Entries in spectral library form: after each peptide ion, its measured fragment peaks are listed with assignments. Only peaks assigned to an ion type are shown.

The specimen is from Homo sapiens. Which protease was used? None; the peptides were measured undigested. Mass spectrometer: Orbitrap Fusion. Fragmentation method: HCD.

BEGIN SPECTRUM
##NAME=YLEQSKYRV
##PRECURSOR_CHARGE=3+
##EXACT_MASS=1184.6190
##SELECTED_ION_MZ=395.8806
- 136.0756(100) [imm(Y)]
- 511.7858(51) [y8++]
- 455.2435(49) [y7++]
- 446.2383(27) [y7-H2O++]
- 249.1599(24) [a2]
- 652.3781(19) [y5]
- 86.0963(16) [imm(L/I)]
- 437.2513(15) [y3]
- 780.4361(13) [y6]
- 215.1391(9) [int LE-CO]
- 382.2103(6) [y6-NH3++]
- 565.3463(6) [y4]
- 277.1549(6) [b2]
- 909.4786(6) [y7]
- 102.0548(5) [imm(E)]
- 381.7167(5) [y6-H2O++]
- 216.1344(4) [int SK]
- 274.1876(4) [y2]
- 101.0708(4) [imm(Q)]
- 243.1342(3) [int LE]
- 763.4119(3) [y6-NH3]
- 390.7219(3) [y6++]
- 257.1608(3) [y2-NH3]
END SPECTRUM
P(correct): 0.99